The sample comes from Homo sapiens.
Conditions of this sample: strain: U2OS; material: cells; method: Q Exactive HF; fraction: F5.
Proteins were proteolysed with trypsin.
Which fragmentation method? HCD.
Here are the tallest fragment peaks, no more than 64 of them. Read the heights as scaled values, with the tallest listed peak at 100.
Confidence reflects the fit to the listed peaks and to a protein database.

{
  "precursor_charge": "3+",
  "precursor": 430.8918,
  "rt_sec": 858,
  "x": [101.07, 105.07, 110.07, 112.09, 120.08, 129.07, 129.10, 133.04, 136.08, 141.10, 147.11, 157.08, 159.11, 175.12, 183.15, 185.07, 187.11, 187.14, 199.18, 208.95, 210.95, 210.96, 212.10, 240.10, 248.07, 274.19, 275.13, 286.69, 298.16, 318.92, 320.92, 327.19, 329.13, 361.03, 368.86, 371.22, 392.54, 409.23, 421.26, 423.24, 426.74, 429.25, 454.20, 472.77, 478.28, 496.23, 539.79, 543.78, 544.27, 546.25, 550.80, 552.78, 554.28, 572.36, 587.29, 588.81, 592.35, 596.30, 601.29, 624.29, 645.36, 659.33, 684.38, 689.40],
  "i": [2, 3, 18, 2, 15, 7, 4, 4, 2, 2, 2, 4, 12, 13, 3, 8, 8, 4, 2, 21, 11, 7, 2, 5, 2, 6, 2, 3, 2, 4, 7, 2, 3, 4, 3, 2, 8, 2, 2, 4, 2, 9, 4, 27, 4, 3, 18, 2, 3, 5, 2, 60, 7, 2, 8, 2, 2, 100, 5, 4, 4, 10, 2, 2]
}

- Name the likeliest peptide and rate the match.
  VSC[Carbamidomethyl]SGVEALGRR - 0.99

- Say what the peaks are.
  596.30,y11^2
552.78,y10^2
472.77,y9^2
175.12,y1
159.11,a2
429.25,y8^2
187.11,b2
587.29,y11-H2O^2
133.04,immonium C(cam)
368.86,y10^3
544.27,y10-NH3^2
286.69,y5^2
329.13,b3-H2O
248.07,int. SC[Carbamidomethyl]
572.36,y5
112.09,immonium R-NH3
371.22,y3-NH3
543.78,y10-H2O^2
684.38,y6-NH3